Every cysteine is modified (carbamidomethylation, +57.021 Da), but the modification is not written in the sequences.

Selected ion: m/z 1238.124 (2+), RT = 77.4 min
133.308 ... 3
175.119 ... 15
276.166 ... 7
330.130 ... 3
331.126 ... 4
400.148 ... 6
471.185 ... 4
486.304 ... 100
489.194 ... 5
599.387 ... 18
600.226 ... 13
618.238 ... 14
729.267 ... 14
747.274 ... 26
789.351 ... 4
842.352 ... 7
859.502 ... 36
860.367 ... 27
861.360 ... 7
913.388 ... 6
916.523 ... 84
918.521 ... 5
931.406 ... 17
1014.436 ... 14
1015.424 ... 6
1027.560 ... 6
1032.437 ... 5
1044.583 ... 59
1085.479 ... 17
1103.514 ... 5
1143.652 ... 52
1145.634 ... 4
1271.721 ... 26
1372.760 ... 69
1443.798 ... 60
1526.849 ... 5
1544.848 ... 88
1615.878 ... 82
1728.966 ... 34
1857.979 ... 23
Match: AGDSSAEELATATQVQGPYLPITR
Confidence: almost certain
Modified residues: none
Molecular formula: C106H171N29O39
Share of listed intensity explained: 94%
Backbone bonds with an ion: 17 of 23
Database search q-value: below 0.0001
Source protein: 60S ribosomal protein L13 (LOC101264241, A0A3Q7IM99)
Residues: 134-157
Neutral mass: 2474.233 Da
Assignments: y4 (486.304), y14 (1544.848), y8 (916.523), y15 (1615.878), y12 (1372.760), y13 (1443.798), y9 (1044.583), y10 (1143.652), y7 (859.502), y16 (1728.966), b9 (860.367), y11 (1271.721), b8 (747.274), y5 (599.387), b12-H2O (1085.479), b10 (931.406), y1 (175.119), b8-H2O (729.267), b11-H2O (1014.436), b7 (618.238), b7-H2O (600.226), y2 (276.166), b9-H2O (842.352), b5-H2O (400.148), y9-NH3 (1027.560), b10-H2O (913.388), b11 (1032.437), b6 (489.194), y14-H2O (1526.849), b4 (331.126), b6-H2O (471.185), int AEE (330.130)

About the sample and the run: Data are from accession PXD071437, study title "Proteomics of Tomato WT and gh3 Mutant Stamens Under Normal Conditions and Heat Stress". Sample source (organism): Solanum lycopersicum. Experimental condition: strain: Micro-Tom; material: stamens from 10 mm floral buds. Enzyme used for proteolysis: trypsin. Instrument: Q Exactive.